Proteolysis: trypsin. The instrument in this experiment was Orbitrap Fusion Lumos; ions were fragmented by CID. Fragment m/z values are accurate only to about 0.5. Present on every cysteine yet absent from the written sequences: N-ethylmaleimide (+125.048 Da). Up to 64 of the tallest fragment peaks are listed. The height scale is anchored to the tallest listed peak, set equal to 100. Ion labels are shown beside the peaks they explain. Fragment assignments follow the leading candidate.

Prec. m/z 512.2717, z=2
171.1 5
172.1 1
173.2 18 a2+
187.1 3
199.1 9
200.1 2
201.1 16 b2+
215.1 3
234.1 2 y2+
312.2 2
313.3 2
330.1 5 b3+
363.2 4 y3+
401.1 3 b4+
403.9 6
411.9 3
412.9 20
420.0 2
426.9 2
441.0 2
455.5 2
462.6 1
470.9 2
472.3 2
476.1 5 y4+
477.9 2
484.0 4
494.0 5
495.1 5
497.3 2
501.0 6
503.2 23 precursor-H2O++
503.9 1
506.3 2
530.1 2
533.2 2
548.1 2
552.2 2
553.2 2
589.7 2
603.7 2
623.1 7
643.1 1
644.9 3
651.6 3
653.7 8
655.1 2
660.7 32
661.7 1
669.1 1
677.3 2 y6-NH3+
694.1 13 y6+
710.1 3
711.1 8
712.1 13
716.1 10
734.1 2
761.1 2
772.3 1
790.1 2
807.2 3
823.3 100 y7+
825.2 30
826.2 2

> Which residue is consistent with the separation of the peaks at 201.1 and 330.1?
For a gap of 129.0, the match is glutamate (E), with residue mass 129.0.

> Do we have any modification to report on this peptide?
No, none to report.

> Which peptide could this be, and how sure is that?
TVEAFLESK, 0.99

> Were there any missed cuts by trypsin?
Count: 0.

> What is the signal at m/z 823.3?
The annotation at m/z 823.3 is y7+, which stands for the last 7 residues (EAFLESK), charge 1+.

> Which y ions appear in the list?
y2, y3, y4, y6 and y7.